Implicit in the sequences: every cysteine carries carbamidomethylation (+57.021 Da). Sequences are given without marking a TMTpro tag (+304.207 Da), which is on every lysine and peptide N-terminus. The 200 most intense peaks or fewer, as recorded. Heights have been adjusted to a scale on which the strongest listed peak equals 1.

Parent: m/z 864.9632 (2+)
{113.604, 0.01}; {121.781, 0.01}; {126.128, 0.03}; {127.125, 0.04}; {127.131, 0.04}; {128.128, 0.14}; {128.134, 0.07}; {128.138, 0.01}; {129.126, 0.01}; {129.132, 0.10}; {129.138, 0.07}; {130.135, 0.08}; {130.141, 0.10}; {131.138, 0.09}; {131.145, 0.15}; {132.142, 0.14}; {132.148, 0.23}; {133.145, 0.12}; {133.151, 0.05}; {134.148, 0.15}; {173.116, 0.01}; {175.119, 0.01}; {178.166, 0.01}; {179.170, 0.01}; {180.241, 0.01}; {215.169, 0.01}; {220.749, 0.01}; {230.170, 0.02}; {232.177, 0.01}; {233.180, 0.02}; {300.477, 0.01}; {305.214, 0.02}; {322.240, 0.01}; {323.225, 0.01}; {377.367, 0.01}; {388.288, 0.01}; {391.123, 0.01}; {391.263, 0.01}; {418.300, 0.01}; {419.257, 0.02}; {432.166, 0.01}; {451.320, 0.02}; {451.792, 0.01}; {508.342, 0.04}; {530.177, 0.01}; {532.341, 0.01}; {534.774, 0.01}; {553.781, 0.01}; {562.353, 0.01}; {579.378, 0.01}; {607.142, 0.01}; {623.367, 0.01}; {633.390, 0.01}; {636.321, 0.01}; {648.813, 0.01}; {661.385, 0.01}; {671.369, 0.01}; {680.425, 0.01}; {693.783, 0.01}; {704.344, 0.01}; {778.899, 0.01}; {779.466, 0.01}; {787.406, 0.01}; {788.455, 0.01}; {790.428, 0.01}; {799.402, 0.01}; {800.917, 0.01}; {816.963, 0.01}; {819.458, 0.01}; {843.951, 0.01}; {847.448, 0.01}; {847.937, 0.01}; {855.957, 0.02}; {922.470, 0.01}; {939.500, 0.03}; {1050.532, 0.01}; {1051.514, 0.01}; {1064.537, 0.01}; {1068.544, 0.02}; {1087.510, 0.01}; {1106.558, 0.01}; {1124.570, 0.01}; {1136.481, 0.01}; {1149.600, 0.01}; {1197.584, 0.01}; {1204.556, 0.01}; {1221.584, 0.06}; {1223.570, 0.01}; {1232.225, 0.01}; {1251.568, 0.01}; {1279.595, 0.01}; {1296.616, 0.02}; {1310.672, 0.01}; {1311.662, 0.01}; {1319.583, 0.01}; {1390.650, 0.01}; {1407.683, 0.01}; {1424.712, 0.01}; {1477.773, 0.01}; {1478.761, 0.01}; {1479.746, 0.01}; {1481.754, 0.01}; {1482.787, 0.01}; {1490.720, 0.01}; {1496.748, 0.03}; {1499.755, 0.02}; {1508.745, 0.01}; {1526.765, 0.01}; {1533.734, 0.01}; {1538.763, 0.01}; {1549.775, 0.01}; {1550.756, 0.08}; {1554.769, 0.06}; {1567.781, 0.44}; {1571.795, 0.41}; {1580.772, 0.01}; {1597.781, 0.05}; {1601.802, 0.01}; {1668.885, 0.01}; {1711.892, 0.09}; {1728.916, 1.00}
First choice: NLEECRDGK (fairly high)
PTMs: only the fixed ones
Chemical formula: C59[13C]14H123N17[15N]4O24S
Precursor mass error: -0.2 ppm
Bonds covered: 8 of 8
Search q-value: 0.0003
Protein: Protein S100-A10 (S100A10, A0A9F2QC61)
Protein's organism: Python bivittatus
Precursor neutral mass: 1727.912 Da
Order taken from the database: none
What each peak is: 126.13 tag reporter, 127.13 tag reporter, 127.13 tag reporter, 128.13 tag reporter, 128.13 tag reporter, 128.14 tag reporter, 129.13 tag reporter, 129.13 tag reporter, 129.14 tag reporter, 130.14 tag reporter, 130.14 tag reporter, 131.14 tag reporter, 131.15 tag reporter, 132.14 tag reporter, 132.15 tag reporter, 133.15 tag reporter, 133.15 tag reporter, 134.15 tag reporter, 305.21 intact tag, 391.26 a1, 419.26 b1, 451.32 y1, 508.34 y2, 532.34 b2, 534.77 y6²⁺, 553.78 b6²⁺, 623.37 y3, 633.39 a3, 661.39 b3, 779.47 y4, 790.43 b4, 855.96 precursor-H2O²⁺, 922.47 y5-NH3, 939.50 y5, 1050.53 y6-H2O, 1051.51 y6-NH3, 1068.54 y6, 1106.56 b6, 1197.58 y7, 1204.56 b7-NH3, 1221.58 b7, 1310.67 y8, 1728.92 precursor

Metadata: This sample is of Python bivittatus origin. The sample: material: heart ventricle tissue; mixed: pooled feeding timepoints (TMT multiplex). Proteins were digested with trypsin. These spectra were measured on Q Exactive HF-X. The software merged each recognised isotope cluster into one peak at charge 1.